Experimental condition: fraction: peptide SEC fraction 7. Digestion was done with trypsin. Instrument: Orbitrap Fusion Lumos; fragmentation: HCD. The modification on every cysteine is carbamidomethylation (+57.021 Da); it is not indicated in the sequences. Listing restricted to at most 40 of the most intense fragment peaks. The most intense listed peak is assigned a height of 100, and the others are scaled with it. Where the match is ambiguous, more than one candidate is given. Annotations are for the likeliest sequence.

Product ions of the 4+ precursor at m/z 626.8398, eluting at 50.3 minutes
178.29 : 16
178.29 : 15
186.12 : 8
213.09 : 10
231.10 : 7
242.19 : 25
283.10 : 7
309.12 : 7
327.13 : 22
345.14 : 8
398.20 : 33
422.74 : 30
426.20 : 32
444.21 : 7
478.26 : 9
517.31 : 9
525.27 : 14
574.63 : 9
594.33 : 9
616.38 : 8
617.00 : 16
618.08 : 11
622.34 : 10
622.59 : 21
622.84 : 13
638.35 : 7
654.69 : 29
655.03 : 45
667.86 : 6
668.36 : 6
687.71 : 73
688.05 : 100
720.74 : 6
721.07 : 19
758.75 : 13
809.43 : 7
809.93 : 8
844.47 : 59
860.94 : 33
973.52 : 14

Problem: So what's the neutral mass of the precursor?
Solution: The neutral mass is 2503.330 Da, from (m/z − 1.00728) × 4.

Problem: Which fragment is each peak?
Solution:
517.31 y5
616.38 y6 +V
844.47 y8 +PM
422.74 y8++
973.52 y9 +E
594.33 y11++ +TI
667.86 y12++ +F
860.94 y16++
617.00 y17+++ +K
654.69 y18+++ +L
687.71 y19+++ +V
720.74 y20+++ +V
758.75 y21+++ +N
231.10 b2 +ET
345.14 b3 +N
444.21 b4 +V
478.26 y9-H2O++
213.09 b2-H2O
327.13 b3-H2O
426.20 b4-H2O
525.27 b5-H2O
638.35 b6-H2O
622.34 precursor-H2O++++
622.59 precursor-NH3++++
186.12 int GK
242.19 int LK
622.84 precursor-NH3++++ isotope
655.03 y18+++ isotope
668.36 y12++ isotope
688.05 y19+++ isotope

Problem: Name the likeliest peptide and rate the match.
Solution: ETNVVLKPGMTFTIEPMVNAGKK
P(correct): 0.99

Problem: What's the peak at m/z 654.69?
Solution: m/z: 654.69 | Ion: y18+++ | Description: the last 18 residues (LKPGMTFTIEPMVNAGKK), charge 3+